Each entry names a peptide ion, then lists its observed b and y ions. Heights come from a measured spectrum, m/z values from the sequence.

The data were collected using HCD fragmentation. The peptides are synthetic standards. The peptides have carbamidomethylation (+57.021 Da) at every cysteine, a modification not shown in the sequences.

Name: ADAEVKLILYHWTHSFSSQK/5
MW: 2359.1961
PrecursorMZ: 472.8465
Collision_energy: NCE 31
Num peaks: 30
147.113 55 y_1
187.071 100 b_2
258.108 9 b_3
275.171 14 y_2
362.203 24 y_3
387.151 3 b_4
410.701 21 y_7++
415.532 12 y_10+++
449.235 86 y_4
461.225 11 y_8++
469.886 8 y_11+++
507.581 14 y_12+++
554.265 29 y_9++
582.970 9 y_14+++
596.304 44 y_5
622.794 69 y_10++
625.669 26 y_15+++
627.348 3 b_11++
637.997 4 b_16+++
658.691 10 y_16+++
683.336 62 y_6
704.326 41 y_11++
727.398 9 b_7
760.868 37 y_12++
817.410 33 y_13++
820.395 32 y_7
873.952 34 y_14++
921.442 38 y_8
1107.522 31 y_9
1244.581 3 y_10

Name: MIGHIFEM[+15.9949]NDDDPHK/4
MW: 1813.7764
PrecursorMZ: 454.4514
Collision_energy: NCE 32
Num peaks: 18
147.113 26 y_1
191.116 23 y_3++
220.110 2 b_4++
245.132 5 b_2
248.629 9 y_4++
284.172 23 y_2
306.143 9 y_5++
363.656 4 y_6++
381.224 100 y_3
420.678 3 y_7++
439.212 9 b_4
494.195 3 y_8++
496.251 12 y_4
611.278 25 y_5
699.365 4 b_6
726.305 18 y_6
828.407 3 b_7
840.348 15 y_7

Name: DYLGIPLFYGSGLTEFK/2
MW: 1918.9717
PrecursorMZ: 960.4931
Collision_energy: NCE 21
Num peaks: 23
147.113 7 y_1
294.181 16 y_2
392.182 100 b_3
423.224 8 y_3
449.203 23 b_4
524.271 17 y_4
562.287 53 b_5
659.340 4 b_6
679.853 28 y_12++
694.377 12 y_6
764.906 25 y_14++
772.424 20 b_7
781.409 10 y_7
838.430 53 y_8
919.492 31 b_8
1001.494 66 y_9
1082.556 18 b_9
1139.577 6 b_10
1148.562 37 y_10
1261.646 7 y_11
1358.699 78 y_12
1528.805 9 y_14
1626.805 5 b_15

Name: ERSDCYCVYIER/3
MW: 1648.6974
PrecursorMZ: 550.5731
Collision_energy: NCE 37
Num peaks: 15
175.119 39 y_1
286.151 5 b_2
304.162 15 y_2
324.624 4 b_5++
373.183 2 b_3
406.156 2 b_6++
417.246 35 y_3
488.210 42 b_4
580.309 100 y_4
648.241 61 b_5
679.377 56 y_5
811.304 22 b_6
839.408 27 y_6
971.335 10 b_7
1070.403 3 b_8

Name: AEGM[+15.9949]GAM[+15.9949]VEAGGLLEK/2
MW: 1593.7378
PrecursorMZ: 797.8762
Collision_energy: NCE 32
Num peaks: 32
147.113 27 y_1
201.087 22 b_2
258.108 65 b_3
276.155 35 y_2
389.239 42 y_3
405.144 20 b_4
462.165 8 b_5
502.324 12 y_4
531.779 7 y_10++
533.202 9 b_6
559.345 17 y_5
567.297 1 y_11++
595.808 1 y_12++
616.366 61 y_6
669.326 10 y_13++
680.238 8 b_7
687.404 77 y_7
697.836 15 y_14++
762.358 1 y_15++
779.306 6 b_8
816.446 100 y_8
908.349 4 b_9
915.515 72 y_9
979.386 2 b_10
1062.550 53 y_10
1093.429 4 b_12
1133.587 18 y_11
1190.609 57 y_12
1206.513 4 b_13
1319.597 1 b_14
1337.644 1 y_13
1394.665 5 y_14

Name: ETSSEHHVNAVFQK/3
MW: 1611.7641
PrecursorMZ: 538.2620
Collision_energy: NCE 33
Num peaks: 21
147.113 46 y_1
231.098 15 b_2
275.171 19 y_2
336.135 2 b_6++
422.240 48 y_3
471.761 22 y_8++
511.220 6 b_9++
521.308 21 y_4
540.291 49 y_9++
546.739 12 b_10++
592.345 23 y_5
596.273 8 b_11++
604.812 14 y_10++
648.328 46 y_11++
691.844 100 y_12++
706.388 48 y_6
742.368 26 y_13++
805.457 21 y_7
808.322 3 b_7
907.390 2 b_8
942.516 20 y_8

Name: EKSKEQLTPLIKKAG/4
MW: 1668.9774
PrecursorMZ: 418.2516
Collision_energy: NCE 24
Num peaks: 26
147.076 3 y_2
173.092 3 b_3++
202.137 3 y_4++
258.679 12 y_5++
275.171 19 y_3
345.177 2 b_3
356.897 2 y_10+++
363.747 43 y_7++
399.912 3 y_11+++
403.266 60 y_4
442.610 7 y_12+++
465.945 8 b_12+++
470.813 16 y_9++
471.621 100 y_13+++
472.756 15 b_8++
508.643 4 b_13+++
514.319 10 y_14+++
516.350 52 y_5
521.282 8 b_9++
534.842 8 y_10++
577.824 9 b_10++
599.364 10 y_11++
602.314 3 b_5
629.434 6 y_6
726.487 17 y_7
827.535 2 y_8